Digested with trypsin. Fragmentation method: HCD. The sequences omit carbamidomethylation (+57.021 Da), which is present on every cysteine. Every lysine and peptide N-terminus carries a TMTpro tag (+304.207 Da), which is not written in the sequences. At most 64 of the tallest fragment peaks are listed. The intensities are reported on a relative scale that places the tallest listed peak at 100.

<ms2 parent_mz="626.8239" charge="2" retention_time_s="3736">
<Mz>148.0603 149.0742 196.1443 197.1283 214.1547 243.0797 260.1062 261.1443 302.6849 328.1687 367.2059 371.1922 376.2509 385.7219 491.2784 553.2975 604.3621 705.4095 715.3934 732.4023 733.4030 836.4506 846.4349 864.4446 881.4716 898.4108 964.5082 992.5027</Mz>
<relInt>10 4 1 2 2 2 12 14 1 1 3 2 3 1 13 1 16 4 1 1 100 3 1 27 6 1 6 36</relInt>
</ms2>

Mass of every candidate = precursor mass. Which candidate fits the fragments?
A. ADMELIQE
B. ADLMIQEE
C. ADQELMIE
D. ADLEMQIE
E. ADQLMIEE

Select D (ADLEMQIE). Compare the matched b and y ions: 4 for A, 4 for B, 5 for C, 8 for D and 3 for E.

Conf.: 0.99
Marked peaks: 148.06 y1; 260.11 internal MQ; 261.14 y2; 371.19 y3-H2O; 376.25 b1; 491.28 b2; 604.36 b3; 705.41 a4; 715.39 b4-H2O; 733.40 b4; 836.45 a5; 846.43 b5-H2O; 864.44 b5; 964.51 a6; 992.50 b6